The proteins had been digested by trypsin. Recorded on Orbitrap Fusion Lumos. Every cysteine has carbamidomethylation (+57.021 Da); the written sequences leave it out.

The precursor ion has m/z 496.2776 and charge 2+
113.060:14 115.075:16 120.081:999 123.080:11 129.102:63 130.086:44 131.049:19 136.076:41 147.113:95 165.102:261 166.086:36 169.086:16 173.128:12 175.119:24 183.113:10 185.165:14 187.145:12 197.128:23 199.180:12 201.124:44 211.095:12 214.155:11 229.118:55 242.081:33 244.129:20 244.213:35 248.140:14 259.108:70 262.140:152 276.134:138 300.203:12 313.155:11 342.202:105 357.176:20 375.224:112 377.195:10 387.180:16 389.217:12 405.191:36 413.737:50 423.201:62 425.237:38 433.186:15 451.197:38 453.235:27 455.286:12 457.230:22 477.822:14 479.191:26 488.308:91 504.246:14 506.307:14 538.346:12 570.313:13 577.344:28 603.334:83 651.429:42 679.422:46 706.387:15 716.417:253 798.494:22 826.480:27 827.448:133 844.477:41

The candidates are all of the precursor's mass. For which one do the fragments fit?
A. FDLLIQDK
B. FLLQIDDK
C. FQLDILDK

C, peptide FQLDILDK. b and y ions matched in the spectrum: 3 for A, 3 for B and 10 for C.

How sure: very strong
Labelled peaks: F immonium = 120.081; y(1)-H2O = 129.102; y(1)-NH3 = 130.086; y(1) = 147.113; internal-LD-CO = 201.124; internal-LD = 229.118; y(2)-H2O = 244.129; a(2) = 248.140; b(2)-NH3 = 259.108; y(2) = 262.140; b(2) = 276.134; internal-LDI = 342.202; internal-QLD = 357.176; y(3) = 375.224; b(3) = 389.217; y(7)-H2O^2 = 413.737; internal-LDIL = 455.286; internal-DILD = 457.230; y(4) = 488.308; b(4) = 504.246; y(5) = 603.334; y(6) = 716.417; y(7)-NH3 = 827.448; y(7) = 844.477